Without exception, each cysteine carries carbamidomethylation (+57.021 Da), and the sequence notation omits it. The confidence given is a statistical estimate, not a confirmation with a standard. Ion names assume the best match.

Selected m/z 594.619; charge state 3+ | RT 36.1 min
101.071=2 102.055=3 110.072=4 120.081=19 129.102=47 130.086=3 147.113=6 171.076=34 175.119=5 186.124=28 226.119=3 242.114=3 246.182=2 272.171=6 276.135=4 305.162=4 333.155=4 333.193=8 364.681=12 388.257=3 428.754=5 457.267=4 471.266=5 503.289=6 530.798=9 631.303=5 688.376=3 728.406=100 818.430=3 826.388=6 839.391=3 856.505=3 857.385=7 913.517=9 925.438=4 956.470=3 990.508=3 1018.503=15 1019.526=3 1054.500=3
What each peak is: y1 (175.12), y2 (272.17), y4 (471.27), y5 (631.30), y6(2+) (364.68), y7 (857.39), y8 (956.47), b9 (826.39), b11 (1054.50), y7-18 (839.39), b11-64 (990.51), immonium Q (101.07), immonium E (102.06)
Hits:
1. KPGPGM[Oxidation]NGAVEPCAQPR 90%
Modified residues: oxidation on M6
Source protein: Na(+)/H(+) exchange regulatory cofactor NHE-RF3 (Pdzk1, Q9JIL4)
Location: 118-134
Precursor neutral mass: 1780.835 Da
Order taken from the database: K1-A9, A14-Q15
Probable co-eluting peptide: GAFGKPQGTVAR, 2+, precursor 594.83. Ions: b3 (276.14), b4 (333.16), y7 (728.41), y8 (856.51), y9 (913.52)

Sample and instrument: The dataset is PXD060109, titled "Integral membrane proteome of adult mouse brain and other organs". Sample: Mus musculus. Experimental condition: genotype: wild type; material: kidney; extract: integral membrane fraction (carbonate-extracted); time: adult. Cleaved with trypsin.